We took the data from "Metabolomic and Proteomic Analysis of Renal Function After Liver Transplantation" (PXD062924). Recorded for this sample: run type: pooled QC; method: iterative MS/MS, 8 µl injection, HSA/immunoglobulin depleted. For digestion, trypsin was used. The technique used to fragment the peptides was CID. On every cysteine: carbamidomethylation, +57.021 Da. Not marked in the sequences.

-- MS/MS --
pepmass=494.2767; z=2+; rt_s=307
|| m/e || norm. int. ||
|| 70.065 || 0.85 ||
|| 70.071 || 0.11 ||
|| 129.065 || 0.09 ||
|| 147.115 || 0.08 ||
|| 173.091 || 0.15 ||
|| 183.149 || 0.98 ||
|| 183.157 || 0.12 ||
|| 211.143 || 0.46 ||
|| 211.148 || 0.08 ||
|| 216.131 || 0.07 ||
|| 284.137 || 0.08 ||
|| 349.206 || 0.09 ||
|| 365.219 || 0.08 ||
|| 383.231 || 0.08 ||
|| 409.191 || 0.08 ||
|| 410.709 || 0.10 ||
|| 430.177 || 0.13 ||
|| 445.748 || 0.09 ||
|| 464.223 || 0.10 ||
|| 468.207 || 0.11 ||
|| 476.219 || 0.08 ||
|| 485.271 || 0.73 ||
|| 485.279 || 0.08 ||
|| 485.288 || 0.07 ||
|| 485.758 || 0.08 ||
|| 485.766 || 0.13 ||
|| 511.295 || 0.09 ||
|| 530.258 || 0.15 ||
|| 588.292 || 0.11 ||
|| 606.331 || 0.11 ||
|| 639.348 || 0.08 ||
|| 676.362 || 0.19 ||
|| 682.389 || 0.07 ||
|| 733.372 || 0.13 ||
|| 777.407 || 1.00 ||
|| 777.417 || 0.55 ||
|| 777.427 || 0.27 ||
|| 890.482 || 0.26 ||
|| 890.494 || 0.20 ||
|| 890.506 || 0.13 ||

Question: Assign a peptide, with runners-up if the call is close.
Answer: PLTAQQTTK (near certain)

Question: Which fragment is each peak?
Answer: y7 at 777.407, a2 at 183.149, Imm-P at 70.065, p-H2O^2 at 485.271, b2 at 211.143, y8 at 890.494, y6 at 676.362, int(TA) at 173.091, p-NH3^2 at 485.766, y5-NH3 at 588.292, b5 at 511.295, y8^2 at 445.748, y3 at 349.206, b4-H2O at 365.219, b6 at 639.348, b4 at 383.231, y1 at 147.115

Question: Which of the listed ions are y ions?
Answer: y1, y3, y6, y7 and y8.

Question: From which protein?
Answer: Fibronectin (FN1, P02751), residues 988 to 996.

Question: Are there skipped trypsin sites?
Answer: No, none.

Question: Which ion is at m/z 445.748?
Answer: The peak at m/z 445.748 is y8^2: the last 8 residues (LTAQQTTK), charge 2+.